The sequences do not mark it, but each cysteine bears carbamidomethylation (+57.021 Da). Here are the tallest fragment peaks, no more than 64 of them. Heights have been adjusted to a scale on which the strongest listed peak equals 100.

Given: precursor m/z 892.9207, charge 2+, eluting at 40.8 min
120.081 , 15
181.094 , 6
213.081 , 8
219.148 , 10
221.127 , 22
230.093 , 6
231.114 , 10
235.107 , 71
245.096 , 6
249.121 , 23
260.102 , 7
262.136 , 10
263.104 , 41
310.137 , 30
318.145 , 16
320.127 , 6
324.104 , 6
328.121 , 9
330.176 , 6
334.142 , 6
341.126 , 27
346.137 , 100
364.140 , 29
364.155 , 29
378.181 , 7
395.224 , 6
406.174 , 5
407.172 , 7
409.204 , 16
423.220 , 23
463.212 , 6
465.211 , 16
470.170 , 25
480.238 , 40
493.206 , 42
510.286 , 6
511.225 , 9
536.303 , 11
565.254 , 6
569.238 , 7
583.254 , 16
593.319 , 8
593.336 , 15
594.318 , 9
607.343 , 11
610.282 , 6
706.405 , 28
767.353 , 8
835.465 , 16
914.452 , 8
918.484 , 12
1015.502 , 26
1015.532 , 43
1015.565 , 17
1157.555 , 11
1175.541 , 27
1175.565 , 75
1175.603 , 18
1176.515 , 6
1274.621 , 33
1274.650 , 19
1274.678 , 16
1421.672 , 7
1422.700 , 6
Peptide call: DFTFVCPT(-18.01)EIIAFDK
Assignment confidence: likely, 65%
Lower-ranked matches: DFTFVCPTE(-18.01)IIAFDK - long shot, 20%
Positional isomers that this scan does not fully resolve.
Source protein: Alkyl hydroperoxide reductase C (ahpC, P21762); Location: 44-58; Taxon: Helicobacter pylori
Annotated peaks (first sequence): 346.14 b3-H2O; 1175.57 y10; 235.11 a2; 1015.53 y9; 493.21 b4-H2O; 263.10 b2; 480.24 y4; 310.14 internal-PT(-18.01)E; 364.16 b3; 706.41 y6; 341.13 internal-CPT(-18.01); 423.22 internal-PT(-18.01)EI; 249.12 internal-FT; 221.13 internal-FT-CO; 1274.65 y11; 409.20 y3; 835.47 y7; 120.08 imm. F; 593.34 y5; 918.48 y8; 536.30 internal-PT(-18.01)EII; 607.34 internal-PT(-18.01)EIIA; 1157.56 y10-H2O; 262.14 y2; 511.23 b4; 260.10 internal-VC; 407.17 internal-FVC; 610.28 b5; 181.09 internal-PT(-18.01); 245.10 b2-H2O; 463.21 y4-NH3

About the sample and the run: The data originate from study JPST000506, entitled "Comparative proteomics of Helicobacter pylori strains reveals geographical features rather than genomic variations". The sample: organism: Helicobacter pylori. Digestion of the proteins employed trypsin.